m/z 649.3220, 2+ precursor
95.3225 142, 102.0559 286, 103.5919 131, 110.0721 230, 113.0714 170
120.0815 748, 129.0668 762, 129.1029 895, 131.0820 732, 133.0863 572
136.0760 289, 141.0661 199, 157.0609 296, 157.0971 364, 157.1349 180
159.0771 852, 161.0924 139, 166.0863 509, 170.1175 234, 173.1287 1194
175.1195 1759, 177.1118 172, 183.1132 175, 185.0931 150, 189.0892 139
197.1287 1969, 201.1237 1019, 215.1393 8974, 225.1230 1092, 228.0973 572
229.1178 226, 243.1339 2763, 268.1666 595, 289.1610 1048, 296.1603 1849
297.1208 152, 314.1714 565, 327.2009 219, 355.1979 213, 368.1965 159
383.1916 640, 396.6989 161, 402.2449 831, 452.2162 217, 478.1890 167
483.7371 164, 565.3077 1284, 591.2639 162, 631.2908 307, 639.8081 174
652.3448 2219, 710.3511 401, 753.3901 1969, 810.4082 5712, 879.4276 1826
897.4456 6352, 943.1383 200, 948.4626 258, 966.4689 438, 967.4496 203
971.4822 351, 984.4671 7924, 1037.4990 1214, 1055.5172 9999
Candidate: EIASSGTSYLNR, confident, 99%
Chemical formula: C54H88N16O21
Calculated mass: 1296.6310 Da
Precursor mass error: -1.2 ppm
Intensity explained: 81%
Backbone bonds with an ion: 10 of 11
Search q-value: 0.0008
From protein: Regulator of nonsense transcripts 1 (UPF1, Q92900)
Position in protein: 767-778
Species: Homo sapiens
Measured neutral mass: 1296.629 Da
Order taken from the database: E1-I2
Marked peaks: 175.12 -> y1, 289.16 -> y2, 402.24 -> y3, 565.31 -> y4, 652.34 -> y5, 753.39 -> y6, 810.41 -> y7, 897.45 -> y8, 984.47 -> y9, 1055.52 -> y10, 243.13 -> b2, 314.17 -> b3, 368.20 -> y6-H2O++, 396.70 -> y7-H2O++, 879.43 -> y8-H2O, 966.47 -> y9-H2O, 967.45 -> y9-NH3, 483.74 -> y9-H2O++, 1037.50 -> y10-H2O, 225.12 -> b2-H2O, 296.16 -> b3-H2O, 383.19 -> b4-H2O, 102.06 -> a1, 215.14 -> a2, 131.08 -> int(AS-CO), 141.07 -> int(AS-H2O), 159.08 -> int(AS), 136.08 -> imm(Y)

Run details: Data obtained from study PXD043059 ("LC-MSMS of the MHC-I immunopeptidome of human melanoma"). The analysed material came from Homo sapiens. Experimental condition: extract: MHC class I immunoprecipitated peptides. The peptides went into the measurement without being digested by a protease. The experiment used orbitrap as its mass spectrometer.